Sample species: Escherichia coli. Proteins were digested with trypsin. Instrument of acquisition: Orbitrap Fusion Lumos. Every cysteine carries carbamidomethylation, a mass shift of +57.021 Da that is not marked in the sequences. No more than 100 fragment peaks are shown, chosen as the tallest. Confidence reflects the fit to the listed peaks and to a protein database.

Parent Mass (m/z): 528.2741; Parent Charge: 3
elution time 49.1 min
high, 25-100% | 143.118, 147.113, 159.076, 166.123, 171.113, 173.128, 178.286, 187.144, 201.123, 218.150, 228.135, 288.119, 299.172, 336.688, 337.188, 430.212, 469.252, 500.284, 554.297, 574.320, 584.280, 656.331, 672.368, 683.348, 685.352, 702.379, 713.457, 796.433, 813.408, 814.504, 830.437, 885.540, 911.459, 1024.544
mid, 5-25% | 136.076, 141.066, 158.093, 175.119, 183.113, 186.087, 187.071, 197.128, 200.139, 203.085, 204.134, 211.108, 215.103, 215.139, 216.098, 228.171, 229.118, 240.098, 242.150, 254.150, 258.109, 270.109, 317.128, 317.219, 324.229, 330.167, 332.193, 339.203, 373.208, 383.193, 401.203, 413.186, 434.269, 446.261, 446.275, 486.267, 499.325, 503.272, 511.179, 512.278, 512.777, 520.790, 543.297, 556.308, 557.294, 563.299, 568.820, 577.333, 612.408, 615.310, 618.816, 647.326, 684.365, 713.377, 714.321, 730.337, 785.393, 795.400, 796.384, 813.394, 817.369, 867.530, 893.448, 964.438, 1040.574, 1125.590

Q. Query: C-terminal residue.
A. Lysine [K].

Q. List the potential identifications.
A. ASLGETIDIVDHQGK - 0.99

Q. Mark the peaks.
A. 147.113 is y1; 204.134 is y2; 332.193 is y3; 469.252 is y4; 584.280 is y5; 683.348 is y6; 796.433 is y7; 911.459 is y8; 1024.544 is y9; 512.777 is y9^2+; 1125.590 is y10; 563.299 is y10^2+; 656.331 is y12^2+; 159.076 is b2; 893.448 is y8-H2O; 554.297 is y10-H2O^2+; 618.816 is y11-H2O^2+; 647.326 is y12-H2O^2+; 141.066 is b2-H2O; 254.150 is b3-H2O; 270.109 is int(GET-H2O); 288.119 is int(GET); 330.167 is int(TID); 401.203 is int(LGET)

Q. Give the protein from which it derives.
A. Ribosomal RNA large subunit methyltransferase I (rlmI, Q8XD85), residues 34 to 48.

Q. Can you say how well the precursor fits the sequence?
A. Calculated m/z 528.2739 implies an error of +0.4 ppm.

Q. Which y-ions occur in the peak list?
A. y1, y2, y3, y4, y5, y6, y7, y8, y9, y10 and y12.

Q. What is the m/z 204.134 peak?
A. Identity of m/z 204.134: y2 - the last 2 residues (GK), charge 1+.